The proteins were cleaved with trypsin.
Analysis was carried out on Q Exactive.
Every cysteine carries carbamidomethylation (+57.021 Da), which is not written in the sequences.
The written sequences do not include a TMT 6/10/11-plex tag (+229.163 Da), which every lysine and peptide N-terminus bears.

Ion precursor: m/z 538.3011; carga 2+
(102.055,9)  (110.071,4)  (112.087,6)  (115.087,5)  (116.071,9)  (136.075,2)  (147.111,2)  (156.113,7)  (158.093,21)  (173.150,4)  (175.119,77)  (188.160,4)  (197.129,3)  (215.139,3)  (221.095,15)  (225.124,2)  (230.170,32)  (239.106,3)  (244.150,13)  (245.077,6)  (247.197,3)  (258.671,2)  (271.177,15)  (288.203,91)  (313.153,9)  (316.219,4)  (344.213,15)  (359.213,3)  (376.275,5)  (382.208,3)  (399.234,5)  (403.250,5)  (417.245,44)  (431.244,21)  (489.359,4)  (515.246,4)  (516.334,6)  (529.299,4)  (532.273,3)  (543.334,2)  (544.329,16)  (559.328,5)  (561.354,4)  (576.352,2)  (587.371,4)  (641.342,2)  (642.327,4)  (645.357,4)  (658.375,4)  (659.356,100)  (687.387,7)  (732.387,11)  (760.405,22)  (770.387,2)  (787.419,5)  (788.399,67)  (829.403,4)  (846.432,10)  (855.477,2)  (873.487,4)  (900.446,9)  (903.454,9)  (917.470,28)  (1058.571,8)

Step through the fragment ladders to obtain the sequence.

The precursor ion at m/z 538.3011 carries charge 2+, so its neutral mass is 1074.588 Da.

y-ion series, C-terminus onward, starting at 19.018 (water plus a proton):
y1 175.119: +156.101 = R
y2 288.203: +113.084 = L/I
y3 417.245: +129.042 = E
y4 532.273: +115.028 = D
y5 645.357: +113.084 = L/I
y6 732.387: +87.030 = S
What remains between the final y ion and the whole peptide (MH+)? 343.21 = N with the terminal +229.16

Reading from the N-terminal end, the b series starts at a proton (1.007):
b1 344.213: +343.206 = N with the terminal +229.16
b2 431.244: +87.031 = S
b3 544.329: +113.085 = L/I
b4 659.356: +115.027 = D
b5 788.399: +129.043 = E
From the final b ion to the whole peptide (MH+ minus water): 269.19 = a gap that may be L/I + R (this step gives no order)

The peptide assignment is NSLDELR, for which the calculated mass is 1074.587 Da. The masses do not tell L from I, so that choice is not read from the ladders.

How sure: near certain
Annotated peaks:
175.12 → y1
288.20 → y2
417.25 → y3
532.27 → y4
645.36 → y5
732.39 → y6
344.21 → b1
431.24 → b2
544.33 → b3
659.36 → b4
788.40 → b5
158.09 → y1-NH3
271.18 → y2-NH3
399.23 → y3-H2O
515.25 → y4-NH3
641.34 → b4-H2O
642.33 → b4-NH3
770.39 → b5-H2O
316.22 → a1
403.25 → a2
516.33 → a3
760.41 → a5
529.30 → parent-H2O^2+
245.08 → internal DE
102.06 → imm E
112.09 → imm R-NH3
230.17 → cleaved tag